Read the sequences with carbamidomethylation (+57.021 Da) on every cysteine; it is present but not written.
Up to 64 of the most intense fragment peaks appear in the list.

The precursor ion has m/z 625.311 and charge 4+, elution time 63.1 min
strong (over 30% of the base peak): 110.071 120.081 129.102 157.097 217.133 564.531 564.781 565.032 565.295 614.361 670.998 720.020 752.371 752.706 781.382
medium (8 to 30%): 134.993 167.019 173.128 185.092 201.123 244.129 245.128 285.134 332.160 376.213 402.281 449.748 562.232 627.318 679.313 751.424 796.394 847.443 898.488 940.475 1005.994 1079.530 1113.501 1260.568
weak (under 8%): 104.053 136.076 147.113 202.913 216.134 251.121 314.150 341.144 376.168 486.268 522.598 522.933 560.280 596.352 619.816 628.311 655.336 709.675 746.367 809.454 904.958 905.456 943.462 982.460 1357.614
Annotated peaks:
- a1, 129.102
- y19^3 M+1, 752.706
- y5, 614.361
- b1, 157.097
- y14^3, 565.295
- y19^3, 752.371
- immonium H, 110.071
- immonium F, 120.081
- internal PF-CO, 217.133
- y18^3, 720.020
- y19^4 M+1, 564.781
- y17^3, 670.998
- y20^3, 781.382
- y19^4 M+2, 565.032
- y19^4, 564.531
- y7^2, 449.748
- internal PF, 245.128
- y17^2, 1005.994
- internal PFMAD, 562.232
- y14^2, 847.443
- b2, 244.129
- y18^2, 1079.530
- internal FH, 285.134
- y16^2, 940.475
- y6^2, 376.213
- y6, 751.424
- y7, 898.488
- internal SP, 185.092
- y16^3, 627.318
- y3, 402.281
- internal SPF, 332.160
- y5-H2O, 596.352
- y11^2, 655.336
- internal SPF-H2O, 314.150
- y15^2 M+1, 905.456
- y10^2, 619.816
- immonium M, 104.053
- internal PFM, 376.168
- y1, 147.113
- y15^2, 904.958
- a2, 216.134
- internal PQD, 341.144
- b17-H2O^2, 982.460
Proposed peptide: [+43.0058]-LSPFMADIRDAPQDFHPDRVK
Confidence: secure
Modifications: carbamylation on the N-terminus
Chemical formula: C110H168N32O33S
Calculated mass: 2497.2172 Da
From protein: Filamin-A (FLNA, P21333)
Organism: Homo sapiens
Observed mass: 2497.215 Da

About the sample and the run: organism=Homo sapiens. The sample: run type: fraction series; material: ureter tissue; clinical group: healthy; extract: whole tissue protein extract, OFFGel isoelectric focusing prefractionation, tryptic digest; method: Q Exactive, 120 min reversed-phase gradient, DDA; fraction: OFFGel fraction 5. The protease here was trypsin. Fragmented using HCD.